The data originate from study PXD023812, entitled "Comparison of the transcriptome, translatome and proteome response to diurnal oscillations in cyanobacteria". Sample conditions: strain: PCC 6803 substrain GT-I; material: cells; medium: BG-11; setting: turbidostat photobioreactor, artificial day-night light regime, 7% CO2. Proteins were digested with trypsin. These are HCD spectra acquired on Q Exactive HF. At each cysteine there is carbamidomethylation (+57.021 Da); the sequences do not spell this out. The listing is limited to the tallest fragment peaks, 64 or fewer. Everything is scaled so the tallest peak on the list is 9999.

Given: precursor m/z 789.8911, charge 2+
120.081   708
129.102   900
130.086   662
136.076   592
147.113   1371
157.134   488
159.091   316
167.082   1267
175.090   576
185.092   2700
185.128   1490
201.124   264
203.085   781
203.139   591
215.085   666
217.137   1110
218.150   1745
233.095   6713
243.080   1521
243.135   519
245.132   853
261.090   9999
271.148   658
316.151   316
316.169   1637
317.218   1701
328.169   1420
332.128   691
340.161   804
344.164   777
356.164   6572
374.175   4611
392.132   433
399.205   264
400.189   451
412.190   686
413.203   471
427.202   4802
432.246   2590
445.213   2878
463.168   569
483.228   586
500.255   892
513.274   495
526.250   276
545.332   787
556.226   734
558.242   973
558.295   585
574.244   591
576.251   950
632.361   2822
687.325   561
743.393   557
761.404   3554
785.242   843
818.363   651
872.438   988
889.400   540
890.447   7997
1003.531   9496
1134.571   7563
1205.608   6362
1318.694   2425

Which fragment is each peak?
147.113 [y1]; 218.150 [y2]; 317.218 [y3]; 432.246 [y4]; 545.332 [y5]; 632.361 [y6]; 761.404 [y7]; 890.447 [y8]; 1003.531 [y9]; 1134.571 [y10]; 1205.608 [y11]; 1318.694 [y12]; 261.090 [b2]; 374.175 [b3]; 445.213 [b4]; 576.251 [b5]; 129.102 [y1-H2O]; 130.086 [y1-NH3]; 201.124 [y2-NH3]; 743.393 [y7-H2O]; 872.438 [y8-H2O]; 243.080 [b2-H2O]; 356.164 [b3-H2O]; 427.202 [b4-H2O]; 558.242 [b5-H2O]; 233.095 [a2]; 157.134 [internal LA-CO]; 175.090 [internal AM-CO]; 185.128 [internal LA]; 203.085 [internal AM]; 217.137 [internal ML-CO]; 243.135 [internal LE]; 245.132 [internal ML]; 316.151 [internal SID]; 316.169 [internal MLA]

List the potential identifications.
1. EMLAMLEESIDVAK 0.99

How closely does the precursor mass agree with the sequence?
Theoretical m/z = 789.8913, thus error = -0.3 ppm.

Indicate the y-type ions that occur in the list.
y1, y2, y3, y4, y5, y6, y7, y8, y9, y10, y11 and y12.